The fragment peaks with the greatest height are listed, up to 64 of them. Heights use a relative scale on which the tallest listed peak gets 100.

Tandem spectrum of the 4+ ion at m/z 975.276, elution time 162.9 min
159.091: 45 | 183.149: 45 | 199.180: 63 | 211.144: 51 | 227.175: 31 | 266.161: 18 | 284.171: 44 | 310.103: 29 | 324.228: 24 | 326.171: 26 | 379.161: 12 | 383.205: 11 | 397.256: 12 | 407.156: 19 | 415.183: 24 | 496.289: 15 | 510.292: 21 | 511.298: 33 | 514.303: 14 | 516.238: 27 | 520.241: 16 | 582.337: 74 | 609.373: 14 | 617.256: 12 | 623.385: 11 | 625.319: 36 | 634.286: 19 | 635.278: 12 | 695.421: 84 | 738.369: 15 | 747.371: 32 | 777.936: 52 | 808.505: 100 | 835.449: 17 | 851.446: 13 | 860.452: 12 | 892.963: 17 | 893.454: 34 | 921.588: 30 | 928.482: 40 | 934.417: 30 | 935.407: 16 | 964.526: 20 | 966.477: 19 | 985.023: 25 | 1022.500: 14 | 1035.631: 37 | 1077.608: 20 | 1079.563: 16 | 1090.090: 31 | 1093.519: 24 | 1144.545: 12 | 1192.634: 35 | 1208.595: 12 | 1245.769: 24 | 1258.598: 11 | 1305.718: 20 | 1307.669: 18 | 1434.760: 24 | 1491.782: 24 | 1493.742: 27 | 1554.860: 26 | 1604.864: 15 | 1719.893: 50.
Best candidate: LIWTIAEHIDLEGLDPLLADDPD(-h2o)DPLNIIIANIHK
Confidence: 0.45
Other contenders: LIWTIAEHIDLEGLDPLLADDPDD(-h2o)PLNIIIANIHK, 0.45
The fragments leave the site open.
Measured neutral mass: 3897.075 Da
Peak annotations for the first candidate:
159.091,imm(W)
183.149,internal PL-CO
199.180,a2+
211.144,internal PL
227.175,b2+
266.161,y2-H2O+
284.171,y2+
310.103,internal DPD(-h2o)
324.228,internal PLL
326.171,internal LDP
397.256,y3+
407.156,internal PD(-h2o)DP
415.183,internal DLEG
496.289,b4-H2O+
510.292,internal PLLAD
511.298,y4+
514.303,b4+
520.241,internal PD(-h2o)DPL
582.337,y5+
609.373,b5-H2O+
623.385,y11++
625.319,internal PLLADD
634.286,internal PD(-h2o)DPLN
695.421,y6+
777.936,y14++
808.505,y7+
835.449,y15++
851.446,b15-H2O++
860.452,b15++
892.963,y16++
921.588,y8+
928.482,y17++
964.526,b8+
985.023,y18++
1035.631,y9+
1077.608,b9+
1090.090,y20++
1192.634,b10+
1245.769,y11+
1305.718,b11+
1434.760,b12+
1491.782,b13+
1554.860,y14+
1604.864,b14+
1719.893,b15+

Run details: The origin of the sample is Arabidopsis thaliana. Protein cleavage by trypsin.